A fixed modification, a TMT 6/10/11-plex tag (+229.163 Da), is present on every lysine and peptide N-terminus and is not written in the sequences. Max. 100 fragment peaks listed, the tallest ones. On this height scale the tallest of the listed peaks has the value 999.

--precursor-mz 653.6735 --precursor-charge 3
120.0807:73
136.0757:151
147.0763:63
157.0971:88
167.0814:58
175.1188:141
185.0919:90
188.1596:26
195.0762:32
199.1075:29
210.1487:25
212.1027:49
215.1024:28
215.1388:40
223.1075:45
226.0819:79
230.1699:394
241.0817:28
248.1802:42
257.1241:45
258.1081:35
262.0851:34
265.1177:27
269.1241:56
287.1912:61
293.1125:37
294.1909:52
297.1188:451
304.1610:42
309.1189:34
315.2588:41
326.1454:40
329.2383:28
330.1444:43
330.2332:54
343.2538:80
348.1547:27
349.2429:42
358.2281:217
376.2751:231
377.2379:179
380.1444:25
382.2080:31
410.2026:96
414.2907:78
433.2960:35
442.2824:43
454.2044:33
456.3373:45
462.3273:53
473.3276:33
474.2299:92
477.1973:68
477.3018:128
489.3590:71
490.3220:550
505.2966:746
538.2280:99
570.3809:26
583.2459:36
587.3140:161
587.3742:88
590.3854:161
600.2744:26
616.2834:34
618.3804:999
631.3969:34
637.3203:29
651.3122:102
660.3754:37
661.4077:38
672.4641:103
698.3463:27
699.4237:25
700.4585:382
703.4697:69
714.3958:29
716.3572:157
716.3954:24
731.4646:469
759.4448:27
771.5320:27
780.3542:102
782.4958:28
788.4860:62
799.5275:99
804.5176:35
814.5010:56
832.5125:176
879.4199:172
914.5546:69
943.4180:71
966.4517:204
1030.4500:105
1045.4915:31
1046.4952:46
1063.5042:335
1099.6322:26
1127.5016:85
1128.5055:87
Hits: {"GAFLLTPSYELSM[+15.9949]ER": "confident, 99%"}
Elemental formula: C85[13C]4H140N19[15N]O27S
Precursor mass error: -1.8 ppm
Backbone bonds with an ion: 13 of 14
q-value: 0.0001
Protein match: Uncharacterized protein, isoform C (Dmel\CG14445, X2JAM0)
Precursor neutral mass: 1957.999 Da
Residues whose order the peaks leave open: S12-M13
Assignments:
120.0807 immonium F
136.0757 immonium Y
175.1188 y1
230.1699 intact tag
287.1912 b1
304.1610 y2
330.1444 int(PSY-H2O)
330.2332 a2
348.1547 int(PSY)
358.2281 b2
380.1444 int(SYE)
474.2299 y4-CH4SO
477.1973 int(PSYE)
477.3018 a3
505.2966 b3
538.2280 y4
587.3140 y5-CH4SO
590.3854 a4
618.3804 b4
651.3122 y5
703.4697 a5
716.3572 y6-CH4SO
731.4646 b5
780.3542 y6
804.5176 a6
814.5010 b6-H2O
832.5125 b6
879.4199 y7-CH4SO
943.4180 y7
966.4517 y8-CH4SO
1030.4500 y8
1063.5042 y9-CH4SO
1127.5016 y9
1128.5055 y9 isotope

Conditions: The sample comes from Drosophila melanogaster. Sample details: run type: fraction series; strain: w1118; material: thorax (skeletal muscle), male; mixed conditions: age 1 week and 8 weeks; fraction: 6. The proteins underwent trypsin digestion. Fragmentation: HCD; instrument: Orbitrap Fusion.